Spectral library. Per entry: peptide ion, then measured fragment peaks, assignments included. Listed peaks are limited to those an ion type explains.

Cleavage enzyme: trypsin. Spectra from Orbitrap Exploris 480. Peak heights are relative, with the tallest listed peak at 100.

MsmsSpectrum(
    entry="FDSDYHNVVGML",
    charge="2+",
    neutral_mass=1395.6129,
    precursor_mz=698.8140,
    msms=[(110.071, 11, "H immonium"), (120.081, 63, "F immonium"), (132.102, 27, "y1"), (136.076, 14, "Y immonium"), (161.074, 30, "int(GM-CO)"), (189.069, 22, "int(GM)"), (235.108, 14, "a2"), (263.103, 16, "b2"), (263.143, 18, "y2"), (737.289, 15, "a6"), (765.284, 26, "b6"), (879.327, 100, "b7"), (950.401, 52, "a8"), (978.395, 76, "b8"), (1049.469, 11, "a9"), (1077.463, 23, "b9"), (1134.486, 66, "b10")]
)
Estimated probability: 99%

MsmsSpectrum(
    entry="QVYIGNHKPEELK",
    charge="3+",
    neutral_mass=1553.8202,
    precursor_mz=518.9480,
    msms=[(110.071, 63, "H immonium"), (129.102, 100, "y1-H2O"), (130.086, 33, "y1-NH3"), (136.076, 84, "Y immonium"), (147.113, 65, "y1"), (200.139, 30, "a2"), (210.124, 15, "b2-H2O"), (260.197, 37, "y2"), (356.146, 18, "int(PEE)"), (615.334, 91, "y5"), (743.430, 27, "y6"), (794.396, 13, "b7-H2O"), (880.493, 18, "y7"), (922.494, 23, "b8-H2O"), (1051.556, 95, "y9"), (1164.637, 63, "y10"), (1327.701, 65, "y11")]
)
Estimated probability: 99%

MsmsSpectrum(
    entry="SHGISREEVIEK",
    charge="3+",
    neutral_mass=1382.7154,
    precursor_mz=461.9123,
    msms=[(110.071, 61, "H immonium"), (129.102, 65, "y1-H2O"), (130.086, 32, "y1-NH3"), (147.113, 42, "y1"), (195.088, 9, "int(HG)"), (197.103, 15, "a2"), (225.098, 78, "b2"), (258.145, 23, "y2-H2O"), (276.155, 13, "y2"), (884.483, 30, "y7-H2O"), (896.420, 57, "b8"), (995.489, 67, "b9"), (1108.574, 11, "b10"), (1159.631, 100, "y10"), (1296.689, 70, "y11")]
)
Estimated probability: 99%

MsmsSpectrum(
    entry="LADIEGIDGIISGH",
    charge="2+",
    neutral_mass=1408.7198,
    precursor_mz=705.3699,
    msms=[(156.077, 26, "y1"), (157.133, 18, "a2"), (185.128, 23, "b2"), (213.098, 18, "y2"), (300.131, 47, "y3"), (300.156, 100, "b3"), (413.213, 38, "y4"), (415.181, 10, "int(DIEG)"), (429.198, 11, "int(ADIE)"), (583.319, 25, "y6"), (698.346, 41, "y7"), (868.453, 74, "y9"), (979.484, 21, "y10-H2O"), (997.494, 54, "y10"), (1225.603, 17, "y12")]
)
Estimated probability: 99%